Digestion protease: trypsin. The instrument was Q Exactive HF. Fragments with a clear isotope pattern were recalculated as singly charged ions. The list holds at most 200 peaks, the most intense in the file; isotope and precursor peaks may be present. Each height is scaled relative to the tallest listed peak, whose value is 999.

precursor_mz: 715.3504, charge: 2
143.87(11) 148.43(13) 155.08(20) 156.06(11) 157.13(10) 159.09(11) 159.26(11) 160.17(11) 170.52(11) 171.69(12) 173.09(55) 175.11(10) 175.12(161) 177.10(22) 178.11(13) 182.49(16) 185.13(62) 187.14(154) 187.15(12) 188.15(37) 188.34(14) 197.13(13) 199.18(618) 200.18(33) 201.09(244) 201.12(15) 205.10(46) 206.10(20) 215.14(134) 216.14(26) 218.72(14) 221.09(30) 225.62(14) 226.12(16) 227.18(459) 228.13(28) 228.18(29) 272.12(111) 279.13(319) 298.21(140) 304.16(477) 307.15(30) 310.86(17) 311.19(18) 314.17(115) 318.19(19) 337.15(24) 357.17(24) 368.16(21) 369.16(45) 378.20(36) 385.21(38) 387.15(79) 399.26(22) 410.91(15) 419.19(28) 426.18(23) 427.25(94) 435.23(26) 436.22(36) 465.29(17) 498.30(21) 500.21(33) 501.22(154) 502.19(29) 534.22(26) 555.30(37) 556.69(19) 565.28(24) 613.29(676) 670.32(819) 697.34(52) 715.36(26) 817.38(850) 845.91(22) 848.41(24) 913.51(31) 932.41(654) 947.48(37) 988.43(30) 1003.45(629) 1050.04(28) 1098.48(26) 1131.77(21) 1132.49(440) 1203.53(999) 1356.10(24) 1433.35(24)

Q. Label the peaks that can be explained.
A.
175.12 y1 +R
304.16 y2 +E
419.19 y3 +D
613.29 y5 +PP
670.32 y6 +G
817.38 y7 +F
932.41 y8 +D
1003.45 y9 +A
1132.49 y10 +E
1203.53 y11 +A
227.18 b2 +LL
298.21 b3 +A
427.25 b4 +E
498.30 b5 +A
199.18 a2
399.26 a4
155.08 int GP
157.13 int LA-CO
173.09 int AE-CO
177.10 int FG-CO
185.13 int LA
201.09 int AE
205.10 int FG
272.12 int AEA
314.17 int LAE
385.21 int LAEA
387.15 int AEAD
200.18 a2+i
228.18 b2+i

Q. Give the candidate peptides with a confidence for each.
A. LLAEADFGPPDER
Chance of being right: 99%
Alternative assignments: none

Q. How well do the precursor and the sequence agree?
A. We calculate m/z 715.3515, so the error is -1.6 ppm.

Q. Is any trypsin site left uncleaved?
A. Missed cleavages: none.

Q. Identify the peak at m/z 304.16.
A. The annotation at m/z 304.16 is y2, which stands for the last 2 residues (ER), charge 1+.

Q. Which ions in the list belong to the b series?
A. b2, b3, b4 and b5.